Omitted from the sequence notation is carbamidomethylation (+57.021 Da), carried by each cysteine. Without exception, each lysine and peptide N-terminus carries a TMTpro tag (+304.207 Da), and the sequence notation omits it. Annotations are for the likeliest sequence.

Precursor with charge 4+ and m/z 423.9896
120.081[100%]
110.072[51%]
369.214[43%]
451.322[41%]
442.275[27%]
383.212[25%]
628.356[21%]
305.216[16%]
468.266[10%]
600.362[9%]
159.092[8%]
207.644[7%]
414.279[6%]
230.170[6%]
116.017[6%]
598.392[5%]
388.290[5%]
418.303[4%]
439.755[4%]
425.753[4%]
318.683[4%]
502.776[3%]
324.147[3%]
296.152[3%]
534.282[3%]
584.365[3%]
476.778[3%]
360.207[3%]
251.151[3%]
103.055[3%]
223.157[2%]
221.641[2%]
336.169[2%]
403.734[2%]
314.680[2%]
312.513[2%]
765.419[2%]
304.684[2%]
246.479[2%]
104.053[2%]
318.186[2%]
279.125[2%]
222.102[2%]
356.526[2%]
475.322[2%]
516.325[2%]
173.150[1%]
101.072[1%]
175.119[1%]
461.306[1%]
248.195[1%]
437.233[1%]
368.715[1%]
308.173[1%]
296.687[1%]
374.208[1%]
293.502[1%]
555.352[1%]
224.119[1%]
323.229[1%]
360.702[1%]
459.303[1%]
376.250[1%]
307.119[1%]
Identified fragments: 110.072 imm(H), 120.081 imm(F), 159.092 imm(W), 221.641 b1^2+, 223.157 int. HL-CO, 251.151 int. HL, 293.502 b4^3+, 296.152 int. WH-CO, 305.216 tag ion, 308.173 int. HLG, 312.513 b5^3+, 314.680 b2^2+, 324.147 int. WH, 374.208 b3-H2O^2+, 383.212 b3^2+, 414.279 a1, 437.233 int. WHL, 439.755 b4^2+, 442.275 b1, 451.322 y1, 468.266 b5^2+, 598.392 y2, 600.362 a2, 628.356 b2, 765.419 b3
Likeliest peptide: HWHLGCFK - high
Modified residues: only the fixed ones
Elemental formula: C67[13C]14H119N17[15N]4O16S
Precursor error: +4.6 ppm
Share of listed intensity explained: 72%
Cleavages seen: 7 of 7
From protein: Actin-binding LIM protein 2 (Ablim2, Q8BL65)
Residues: 172-179
Precursor neutral mass: 1691.929 Da

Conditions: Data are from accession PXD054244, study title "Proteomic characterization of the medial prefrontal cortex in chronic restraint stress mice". Species of origin: Mus musculus. The sample: material: medial prefrontal cortex. The digest was prepared with trypsin. Instrument: Orbitrap Fusion Lumos.